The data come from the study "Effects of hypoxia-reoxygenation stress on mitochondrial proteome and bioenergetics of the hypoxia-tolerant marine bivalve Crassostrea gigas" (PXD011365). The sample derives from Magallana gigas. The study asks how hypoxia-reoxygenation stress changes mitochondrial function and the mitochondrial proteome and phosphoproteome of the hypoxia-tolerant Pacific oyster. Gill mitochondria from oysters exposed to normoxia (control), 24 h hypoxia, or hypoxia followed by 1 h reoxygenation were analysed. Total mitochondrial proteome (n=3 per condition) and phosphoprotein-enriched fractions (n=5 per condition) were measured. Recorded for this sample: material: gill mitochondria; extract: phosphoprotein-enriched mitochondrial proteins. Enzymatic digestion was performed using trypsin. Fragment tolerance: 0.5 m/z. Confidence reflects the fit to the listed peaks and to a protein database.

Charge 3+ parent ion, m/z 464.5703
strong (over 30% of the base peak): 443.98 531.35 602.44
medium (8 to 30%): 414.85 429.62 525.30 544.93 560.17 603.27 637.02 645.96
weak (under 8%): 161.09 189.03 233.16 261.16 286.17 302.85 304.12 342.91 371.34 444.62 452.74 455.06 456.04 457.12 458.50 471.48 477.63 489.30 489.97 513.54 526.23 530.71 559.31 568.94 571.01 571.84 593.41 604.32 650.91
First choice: TSDFLSHPVFNK (prob. 99%)
Modified residues: none
Chemical formula: C64H94N16O19
Monoisotopic mass: 1390.6881 Da
Matched intensity: 40%
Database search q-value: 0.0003
Observed mass: 1390.689 Da
Order not fixed by the main ion series: F4-L5, H7-F10, N11-K12
Interpreted peaks: 161.09 = a2, 189.03 = b2, 261.16 = y2, 304.12 = b3, 371.34 = y6++, 414.85 = y7++, 544.93 = y9++, 602.44 = y10++, 637.02 = y11-H2O++, 645.96 = y11++